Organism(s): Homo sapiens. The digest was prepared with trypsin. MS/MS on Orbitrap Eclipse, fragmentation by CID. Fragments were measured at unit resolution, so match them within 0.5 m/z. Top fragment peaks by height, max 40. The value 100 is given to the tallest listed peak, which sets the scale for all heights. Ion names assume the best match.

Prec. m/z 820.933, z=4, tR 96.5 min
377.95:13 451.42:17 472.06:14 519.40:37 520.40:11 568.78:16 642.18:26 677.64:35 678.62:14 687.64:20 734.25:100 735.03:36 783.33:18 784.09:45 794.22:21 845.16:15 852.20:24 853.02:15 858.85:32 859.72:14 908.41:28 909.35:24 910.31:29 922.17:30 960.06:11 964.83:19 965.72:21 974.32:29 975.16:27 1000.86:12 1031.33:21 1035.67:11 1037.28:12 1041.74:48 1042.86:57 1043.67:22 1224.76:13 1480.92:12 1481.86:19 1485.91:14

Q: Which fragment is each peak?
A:
- 451.42: y1
- 377.95: y3²⁺
- 642.18: y8²⁺
- 677.64: y9²⁺
- 734.25: y10²⁺
- 852.20: y12²⁺
- 568.78: y12³⁺
- 974.32: y14²⁺
- 519.40: b2
- 858.85: b13²⁺
- 908.41: b14²⁺
- 964.83: b15²⁺
- 687.64: b4 or y15³⁺
- 520.40: b2+i

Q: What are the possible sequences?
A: (tmtpro)-TLPAESGC(cam)TIEDHVIAGNVEEFRK(tmtpro), probability 0.99

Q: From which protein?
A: Cysteine protease ATG4C (ATG4C, Q96DT6), residues 58 to 81.